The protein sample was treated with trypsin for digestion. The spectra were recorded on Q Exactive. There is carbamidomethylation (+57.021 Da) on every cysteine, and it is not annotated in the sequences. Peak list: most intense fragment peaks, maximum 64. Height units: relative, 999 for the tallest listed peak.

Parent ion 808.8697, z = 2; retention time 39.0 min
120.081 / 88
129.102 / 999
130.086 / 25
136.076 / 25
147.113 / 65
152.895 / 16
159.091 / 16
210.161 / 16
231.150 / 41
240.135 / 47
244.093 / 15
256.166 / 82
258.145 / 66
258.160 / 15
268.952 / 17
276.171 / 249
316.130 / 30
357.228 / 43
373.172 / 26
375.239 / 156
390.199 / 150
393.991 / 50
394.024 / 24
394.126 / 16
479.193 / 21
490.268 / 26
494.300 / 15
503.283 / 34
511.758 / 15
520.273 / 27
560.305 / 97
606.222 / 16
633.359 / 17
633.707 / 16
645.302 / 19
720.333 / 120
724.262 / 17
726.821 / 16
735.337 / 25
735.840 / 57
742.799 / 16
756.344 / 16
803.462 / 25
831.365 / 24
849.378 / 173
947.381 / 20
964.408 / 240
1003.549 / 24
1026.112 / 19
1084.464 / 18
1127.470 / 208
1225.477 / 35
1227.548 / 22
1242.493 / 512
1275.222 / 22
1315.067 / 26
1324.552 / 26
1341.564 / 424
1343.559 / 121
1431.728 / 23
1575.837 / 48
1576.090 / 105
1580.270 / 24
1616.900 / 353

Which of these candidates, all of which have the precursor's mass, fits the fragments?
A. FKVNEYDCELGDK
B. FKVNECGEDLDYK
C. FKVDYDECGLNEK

Chosen: C (FKVDYDECGLNEK). Per candidate, the matched b and y ions number 6 for A, 7 for B and 15 for C.

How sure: firm, 99%
Peaks accounted for: 120.08 imm. F; 129.10 y1-H2O; 130.09 y1-NH3; 136.08 imm. Y; 147.11 y1; 244.09 internal NE; 258.15 y2-H2O; 258.16 b2-H2O; 276.17 b2; 357.23 b3-H2O; 373.17 y3-NH3; 375.24 b3; 390.20 y3; 394.13 internal DYD; 490.27 b4; 503.28 y4; 560.31 y5; 720.33 y6; 735.34 y12++; 831.37 y7-H2O; 849.38 y7; 947.38 y8-NH3; 964.41 y8; 1127.47 y9; 1225.48 y10-NH3; 1227.55 b10; 1242.49 y10; 1324.55 b11-NH3; 1341.56 b11